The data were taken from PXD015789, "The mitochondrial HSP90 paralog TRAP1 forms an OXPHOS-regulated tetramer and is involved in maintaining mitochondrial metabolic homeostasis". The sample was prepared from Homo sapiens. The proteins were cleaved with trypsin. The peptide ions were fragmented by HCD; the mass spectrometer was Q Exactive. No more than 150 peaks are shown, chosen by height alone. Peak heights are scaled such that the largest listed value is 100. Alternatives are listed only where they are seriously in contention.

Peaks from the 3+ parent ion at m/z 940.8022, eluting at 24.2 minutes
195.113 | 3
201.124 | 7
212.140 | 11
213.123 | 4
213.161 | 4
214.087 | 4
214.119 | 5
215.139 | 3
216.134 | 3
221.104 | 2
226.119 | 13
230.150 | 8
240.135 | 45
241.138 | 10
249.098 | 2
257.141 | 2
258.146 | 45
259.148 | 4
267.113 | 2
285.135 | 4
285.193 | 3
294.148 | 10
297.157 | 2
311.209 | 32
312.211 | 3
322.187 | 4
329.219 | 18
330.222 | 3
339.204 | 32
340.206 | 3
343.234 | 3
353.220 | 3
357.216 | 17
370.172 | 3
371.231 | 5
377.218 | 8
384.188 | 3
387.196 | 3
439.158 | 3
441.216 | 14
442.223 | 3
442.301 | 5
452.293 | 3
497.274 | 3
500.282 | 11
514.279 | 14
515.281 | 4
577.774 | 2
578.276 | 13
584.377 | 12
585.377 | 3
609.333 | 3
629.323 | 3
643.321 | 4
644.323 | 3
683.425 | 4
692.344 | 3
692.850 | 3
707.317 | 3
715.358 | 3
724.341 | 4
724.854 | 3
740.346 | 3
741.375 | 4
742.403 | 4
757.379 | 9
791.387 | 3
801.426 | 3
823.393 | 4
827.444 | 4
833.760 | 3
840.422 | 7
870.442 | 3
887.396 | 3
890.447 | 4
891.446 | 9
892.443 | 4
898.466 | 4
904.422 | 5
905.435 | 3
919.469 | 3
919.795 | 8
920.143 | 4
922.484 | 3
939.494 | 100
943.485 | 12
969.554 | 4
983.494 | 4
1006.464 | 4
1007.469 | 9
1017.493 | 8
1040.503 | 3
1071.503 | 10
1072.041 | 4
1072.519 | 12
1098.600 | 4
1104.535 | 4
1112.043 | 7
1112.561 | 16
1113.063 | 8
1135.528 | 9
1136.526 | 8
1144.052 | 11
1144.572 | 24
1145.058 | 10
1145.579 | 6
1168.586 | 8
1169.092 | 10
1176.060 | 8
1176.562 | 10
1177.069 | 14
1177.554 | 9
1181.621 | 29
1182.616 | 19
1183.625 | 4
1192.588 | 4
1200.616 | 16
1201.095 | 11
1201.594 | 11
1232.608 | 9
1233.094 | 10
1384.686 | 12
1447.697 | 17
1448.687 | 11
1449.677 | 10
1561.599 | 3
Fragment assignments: [(258.146, "b3"), (240.135, "b3-H2O"), (339.204, "b4-H2O"), (329.219, "a4"), (1447.697, "y12"), (357.216, "b4"), (441.216, "y3"), (1177.069, "y20^2 M+2"), (514.279, "y4-CH4SO"), (578.276, "y4"), (1144.052, "y20-CH4SO^2"), (241.138, "b3-H2O M+1"), (1176.562, "y20^2 M+1"), (294.148, "y2"), (1135.528, "y9"), (891.446, "y7"), (1232.608, "y21^2"), (377.218, "y3-CH4SO"), (1176.060, "y20^2"), (230.150, "a3"), (1136.526, "y9 M+1"), (371.231, "KLE internal"), (1006.464, "y8"), (969.554, "b10"), (515.281, "y4-CH4SO M+1"), (259.148, "b3 M+1"), (643.321, "y5-CH4SO"), (827.444, "y7-CH4SO"), (1098.600, "b11"), (724.341, "y12^2"), (892.443, "y7 M+1"), (692.344, "y12-CH4SO^2"), (330.222, "a4 M+1"), (442.223, "y3 M+1"), (353.220, "KLE-H2O internal"), (452.293, "b5-H2O"), (919.469, "precursor-CH4SO^3"), (340.206, "b4-H2O M+1"), (644.323, "y5-CH4SO M+1"), (692.850, "y12-CH4SO^2 M+1"), (707.317, "y5"), (387.196, "GSNK internal")]
Leading candidate: VGTVIGSNKLEQM[Oxidation]PSKEDAIEHFM[Oxidation]K (0.99)
Monoisotopic mass: 2819.3834 Da
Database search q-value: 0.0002
Residues whose order the peaks leave open: V1-T3, G6-L10, Q12-M13, P14-K16, A19-I20, M24-K25